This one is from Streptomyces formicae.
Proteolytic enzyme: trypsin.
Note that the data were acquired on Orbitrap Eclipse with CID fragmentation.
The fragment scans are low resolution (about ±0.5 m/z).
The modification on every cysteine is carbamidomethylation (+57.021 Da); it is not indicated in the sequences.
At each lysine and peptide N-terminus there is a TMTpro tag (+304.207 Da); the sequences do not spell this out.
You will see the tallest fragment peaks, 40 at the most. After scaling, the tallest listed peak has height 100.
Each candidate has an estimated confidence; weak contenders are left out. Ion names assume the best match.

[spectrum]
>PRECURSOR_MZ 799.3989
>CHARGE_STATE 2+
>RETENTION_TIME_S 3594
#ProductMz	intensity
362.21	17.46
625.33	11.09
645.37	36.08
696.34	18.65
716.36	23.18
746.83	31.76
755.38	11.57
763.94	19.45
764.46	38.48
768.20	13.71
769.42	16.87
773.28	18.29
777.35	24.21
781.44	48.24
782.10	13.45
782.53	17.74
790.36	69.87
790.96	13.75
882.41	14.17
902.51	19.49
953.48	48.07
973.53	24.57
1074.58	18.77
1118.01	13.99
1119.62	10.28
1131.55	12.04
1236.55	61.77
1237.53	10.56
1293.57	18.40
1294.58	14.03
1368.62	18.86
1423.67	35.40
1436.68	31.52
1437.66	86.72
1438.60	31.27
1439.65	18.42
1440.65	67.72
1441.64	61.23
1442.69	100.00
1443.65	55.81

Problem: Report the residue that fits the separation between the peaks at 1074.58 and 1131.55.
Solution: Observed difference: 56.97. Matching residue: glycine (G). Residue mass: 57.02.

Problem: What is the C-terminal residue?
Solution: Arginine (R).

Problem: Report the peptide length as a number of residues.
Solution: 12 residues.

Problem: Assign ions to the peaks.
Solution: 362.21 (b1), 625.33 (y5), 645.37 (b4), 696.34 (y6), 716.36 (b5), 790.36 (precursor-H2O^2), 882.41 (y7), 902.51 (b6), 953.48 (y8), 973.53 (b7), 1074.58 (b8), 1131.55 (b9), 1236.55 (y11), 1237.53 (y11 isotope), 1423.67 (b11)

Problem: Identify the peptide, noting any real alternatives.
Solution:
* GPGEAWATGYER (confident)